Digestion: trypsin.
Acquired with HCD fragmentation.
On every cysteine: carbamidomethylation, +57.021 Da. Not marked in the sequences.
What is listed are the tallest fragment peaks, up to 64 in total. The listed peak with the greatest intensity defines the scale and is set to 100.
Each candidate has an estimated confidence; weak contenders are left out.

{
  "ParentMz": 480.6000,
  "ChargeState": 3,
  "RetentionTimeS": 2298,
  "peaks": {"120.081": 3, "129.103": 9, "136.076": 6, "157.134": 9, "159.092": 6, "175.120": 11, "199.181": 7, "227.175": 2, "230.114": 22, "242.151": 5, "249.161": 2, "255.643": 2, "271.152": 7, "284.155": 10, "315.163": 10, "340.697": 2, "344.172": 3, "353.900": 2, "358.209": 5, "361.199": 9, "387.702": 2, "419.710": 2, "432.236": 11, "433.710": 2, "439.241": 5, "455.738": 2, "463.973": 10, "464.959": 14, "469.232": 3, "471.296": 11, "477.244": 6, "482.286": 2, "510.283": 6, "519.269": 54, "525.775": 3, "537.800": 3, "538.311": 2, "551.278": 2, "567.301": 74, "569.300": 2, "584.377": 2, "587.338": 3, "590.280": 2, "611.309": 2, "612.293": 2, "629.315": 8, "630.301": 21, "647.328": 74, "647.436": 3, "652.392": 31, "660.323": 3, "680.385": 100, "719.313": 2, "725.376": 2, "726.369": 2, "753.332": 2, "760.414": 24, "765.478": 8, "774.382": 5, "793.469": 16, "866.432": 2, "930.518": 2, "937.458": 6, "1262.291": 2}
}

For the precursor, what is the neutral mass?
The neutral mass is 1438.778 Da, from (m/z − 1.00728) × 3.

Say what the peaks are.
175.120 y1, 361.199 y2, 432.236 y3, 519.269 y4, 647.328 y5, 760.414 y6, 930.518 y8, 271.152 b2, 439.241 b4, 510.283 b5, 255.643 b5++, 567.301 b6, 284.155 b6++, 680.385 b7, 340.697 b7++, 793.469 b8, 344.172 y2-NH3, 629.315 y5-H2O, 630.301 y5-NH3, 315.163 y5-H2O++, 482.286 a5, 652.392 a7, 765.478 a8, 199.181 int. LI-CO, 227.175 int. LI, 242.151 int. IQ, 159.092 imm W

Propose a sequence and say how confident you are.
- RNPAAGLIQSAWR [99%]

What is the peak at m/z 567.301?
m/z 567.301 is labelled b6, which refers to the first 6 residues (RNPAAG), charge 1+.